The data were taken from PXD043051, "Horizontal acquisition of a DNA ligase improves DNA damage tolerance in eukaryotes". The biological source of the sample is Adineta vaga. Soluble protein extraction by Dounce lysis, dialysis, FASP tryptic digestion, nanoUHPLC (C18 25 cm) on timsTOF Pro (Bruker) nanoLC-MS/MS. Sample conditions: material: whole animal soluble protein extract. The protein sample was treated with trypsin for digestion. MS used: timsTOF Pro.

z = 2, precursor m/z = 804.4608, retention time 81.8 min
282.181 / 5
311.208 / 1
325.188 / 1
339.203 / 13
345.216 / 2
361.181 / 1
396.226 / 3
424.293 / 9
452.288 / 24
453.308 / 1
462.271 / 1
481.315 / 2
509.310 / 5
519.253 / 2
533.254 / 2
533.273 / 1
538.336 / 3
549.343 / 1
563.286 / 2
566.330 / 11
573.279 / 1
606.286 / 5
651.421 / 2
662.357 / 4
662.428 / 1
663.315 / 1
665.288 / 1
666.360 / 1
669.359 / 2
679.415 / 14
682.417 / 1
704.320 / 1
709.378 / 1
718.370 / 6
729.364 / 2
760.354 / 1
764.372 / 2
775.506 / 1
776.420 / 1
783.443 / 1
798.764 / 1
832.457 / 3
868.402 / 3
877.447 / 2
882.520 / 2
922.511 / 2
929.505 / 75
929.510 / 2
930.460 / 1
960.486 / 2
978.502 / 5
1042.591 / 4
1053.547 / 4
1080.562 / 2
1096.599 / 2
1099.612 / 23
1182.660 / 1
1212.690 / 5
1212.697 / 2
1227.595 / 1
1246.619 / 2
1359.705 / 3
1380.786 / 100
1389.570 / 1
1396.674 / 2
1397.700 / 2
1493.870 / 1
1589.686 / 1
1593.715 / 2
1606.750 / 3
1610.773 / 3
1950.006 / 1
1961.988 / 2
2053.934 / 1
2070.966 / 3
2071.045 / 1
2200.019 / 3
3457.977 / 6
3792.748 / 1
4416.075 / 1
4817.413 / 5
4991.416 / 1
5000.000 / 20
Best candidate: NIPAIGIPILSSAADR
How sure: about even
Lower-ranked matches: NIPALGIPILSSAADR (about even)
Observed mass: 1606.907 Da
Fragment annotation under the best match: {"282.181": "internal-IPA", "325.188": "b3", "339.203": "internal-PAIG", "361.181": "y3", "396.226": "b4", "452.288": "internal-PAIGI", "481.315": "a5", "509.310": "b5", "519.253": "y5", "538.336": "a6", "549.343": "internal-PAIGIP", "566.330": "b6", "606.286": "y6", "651.421": "a7", "679.415": "b7", "832.457": "y8", "929.505": "y9", "1042.591": "y10", "1099.612": "y11", "1212.697": "y12", "1380.786": "y14", "1493.870": "y15"}